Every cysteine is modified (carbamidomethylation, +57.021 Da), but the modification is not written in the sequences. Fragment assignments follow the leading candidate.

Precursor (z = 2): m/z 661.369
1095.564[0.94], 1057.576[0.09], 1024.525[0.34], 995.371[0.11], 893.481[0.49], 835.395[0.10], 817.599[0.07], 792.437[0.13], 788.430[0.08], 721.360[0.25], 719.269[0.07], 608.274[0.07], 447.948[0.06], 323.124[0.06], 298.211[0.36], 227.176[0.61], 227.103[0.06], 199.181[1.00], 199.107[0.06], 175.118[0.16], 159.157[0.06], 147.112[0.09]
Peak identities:
y1	175.12
y6	792.44
y7	893.48
y8	1024.53
y9	1095.56
b2	227.18
b3	298.21
a2	199.18
Shortlist:
#1 LLAMTQQFLTR - 99%
Molecular formula: C59H100N16O16S | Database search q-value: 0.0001 | Protein match: SANT domain-containing protein (ada-2, Q19953) | Location: 512-522 | Species: Caenorhabditis elegans | Neutral mass: 1320.723 Da | Residues whose order the peaks leave open: Q6-T10

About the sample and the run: The sample was taken from Caenorhabditis elegans. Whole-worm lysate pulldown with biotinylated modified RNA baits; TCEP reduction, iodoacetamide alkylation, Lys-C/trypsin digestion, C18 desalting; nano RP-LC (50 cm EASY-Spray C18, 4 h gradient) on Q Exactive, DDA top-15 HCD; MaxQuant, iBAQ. Recorded for this sample: material: whole worm lysate, RNA bait pulldown; time: gravid adult; medium: NGM plates with E. coli HB101. Protein digestion was performed with trypsin. The instrument in this experiment was Q Exactive. The software merged each recognised isotope cluster into one peak at charge 1.